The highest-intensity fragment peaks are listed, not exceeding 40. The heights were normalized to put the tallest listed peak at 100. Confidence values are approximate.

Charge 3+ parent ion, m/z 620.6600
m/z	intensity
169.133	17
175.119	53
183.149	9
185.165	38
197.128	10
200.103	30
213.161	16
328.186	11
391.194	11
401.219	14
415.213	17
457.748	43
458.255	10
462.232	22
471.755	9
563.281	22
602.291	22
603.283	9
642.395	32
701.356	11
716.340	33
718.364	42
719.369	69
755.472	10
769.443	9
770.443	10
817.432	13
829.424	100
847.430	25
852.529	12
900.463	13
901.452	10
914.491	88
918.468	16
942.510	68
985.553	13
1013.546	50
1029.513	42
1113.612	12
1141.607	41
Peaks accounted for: 175.119 is y1 | 391.194 is y3 | 462.232 is y4 | 563.281 is y5 | 719.369 is y7 | 847.430 is y8 | 918.468 is y9 | 716.340 is b6 | 829.424 is b7 | 415.213 is b7 2+ | 942.510 is b8 | 471.755 is b8 2+ | 1013.546 is b9 | 1141.607 is b10 | 602.291 is y6-H2O | 701.356 is y7-H2O | 900.463 is y9-H2O | 985.553 is a9 | 1113.612 is a10 | 200.103 is int(AQ)
Match: AMLRDELLAQVGTATDR (99%)
Modifications: none; Precursor error: +0.6 ppm; Share of listed intensity explained: 59%; From protein: Signal recognition particle receptor FtsY (ftsY, Q0RDN9); Residues: 194-210; Species: Frankia alni; Observed mass: 1858.958 Da; Order not shown by the fragments: A1-E6, V11-G12, T15-D16

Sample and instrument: The sample was prepared from Frankia alni ACN14a. Proteins briefly run into SDS-PAGE, excised as a single band, trypsin-digested; peptides analysed by nanoLC-MS/MS on a Q Exactive HF. Recorded for this sample: strain: ACN14a. Protein digestion was performed with trypsin.